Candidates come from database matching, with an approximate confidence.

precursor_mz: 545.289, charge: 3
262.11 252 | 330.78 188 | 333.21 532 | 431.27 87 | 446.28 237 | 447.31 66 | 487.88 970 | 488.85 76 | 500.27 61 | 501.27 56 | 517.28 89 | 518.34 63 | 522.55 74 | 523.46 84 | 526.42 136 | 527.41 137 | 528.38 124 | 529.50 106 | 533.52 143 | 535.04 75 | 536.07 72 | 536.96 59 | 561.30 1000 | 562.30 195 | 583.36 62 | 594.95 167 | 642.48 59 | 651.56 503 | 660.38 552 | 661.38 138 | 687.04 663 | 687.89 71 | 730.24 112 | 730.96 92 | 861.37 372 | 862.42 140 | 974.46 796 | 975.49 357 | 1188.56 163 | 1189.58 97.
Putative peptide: C[Carbamidomethyl]PLVIDYLVDLASR
Est. probability: 0.99
Monoisotopic mass: 1632.8545 Da; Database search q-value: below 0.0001
Fragment annotation:
262.11: y2
330.78: y6++
333.21: y3
431.27: b7++
446.28: y4
447.31: y4 iso1
487.88: b8++
517.28: y9-H2O++
526.42: y9++
561.30: y5
562.30: y5 iso1
583.36: b5
594.95: b10++
651.56: b11++
660.38: y6
661.38: y6 iso1
687.04: b12++
730.24: b13++
861.37: b7
862.42: b7 iso1
974.46: b8
975.49: b8 iso1
1188.56: b10
1189.58: b10 iso1

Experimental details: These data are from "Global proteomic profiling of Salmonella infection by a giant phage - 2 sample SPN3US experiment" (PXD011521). The peptides result from digestion with trypsin. Data were collected on LTQ Orbitrap Velos. The fragment scans are low resolution (about ±0.5 m/z).